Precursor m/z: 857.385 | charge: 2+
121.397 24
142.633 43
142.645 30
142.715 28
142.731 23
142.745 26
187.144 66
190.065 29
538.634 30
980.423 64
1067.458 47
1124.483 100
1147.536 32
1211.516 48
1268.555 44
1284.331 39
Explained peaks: a2 187.144; y10 980.423; y11 1067.458; y12 1124.483; y13 1211.516; y14 1268.555
Top hit: TLSGSGSGSGSSYSGSSSR(+6.02) (90%)
PTMs: a heavy SILAC label on R19 | Elemental formula: C59[13C]6H106N22O32 | Theoretical neutral mass: 1712.7545 Da | Share of listed intensity explained: 55% | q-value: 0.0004 | Protein match: Zinc finger CCCH domain-containing protein 18 (ZC3H18, Q86VM9) | Neutral mass: 1712.755 Da | Order not fixed by the main ion series: T1-S5, G10-R19

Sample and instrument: The origin of the sample is Homo sapiens. Sample conditions: strain: HEK293T; material: cells; extract: FLAG pull-down of PP7-tagged RNA. Digestion protease: trypsin. Spectra were acquired by HCD fragmentation; the instrument was Orbitrap Fusion.